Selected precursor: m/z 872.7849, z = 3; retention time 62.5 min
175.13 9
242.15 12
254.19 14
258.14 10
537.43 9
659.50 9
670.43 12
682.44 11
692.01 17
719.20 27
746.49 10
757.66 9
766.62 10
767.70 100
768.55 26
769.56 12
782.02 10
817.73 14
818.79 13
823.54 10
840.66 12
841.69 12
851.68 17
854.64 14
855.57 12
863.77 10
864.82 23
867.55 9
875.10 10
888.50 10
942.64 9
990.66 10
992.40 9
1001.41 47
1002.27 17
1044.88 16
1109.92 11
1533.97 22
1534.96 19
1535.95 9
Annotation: 175.13 is y1; 254.19 is b3-18 or y2-18; 670.43 is y12^2; 719.20 is y13^2; 767.70 is y14^2; 817.73 is y15^2; 942.64 is y9; 1001.41 is y19^2; 1044.88 is y20^2; 1533.97 is y14; 1534.96 is y14 isotope
Peptide candidates:
* ASLQESPGVLTPPPHYASLSSPQPR, strong, 90%
Molecular formula: C116H182N32O37
Precursor error: -0.6 ppm
Matched intensity: 45%
Cleavages seen: 8 of 24
Protein match: Pyruvate dehydrogenase complex subunit PDH-E3I (PDHE3I, S8GG49)
Location: 97-121
Observed mass: 2615.333 Da

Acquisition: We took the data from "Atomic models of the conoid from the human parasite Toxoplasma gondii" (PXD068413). In terms of species, the sample is from Toxoplasma gondii. Isolated conoid preparation run on 12% Bis-Tris SDS-PAGE, lanes cut into three sections and pooled, in-gel trypsin digestion; 2 h gradient on C18 CSH nanocolumn, Orbitrap Eclipse OT-IT-HCD. Proteins were subjected to digestion with trypsin. Spectrometer: Orbitrap Eclipse. The fragment scans are low resolution (about ±0.5 m/z).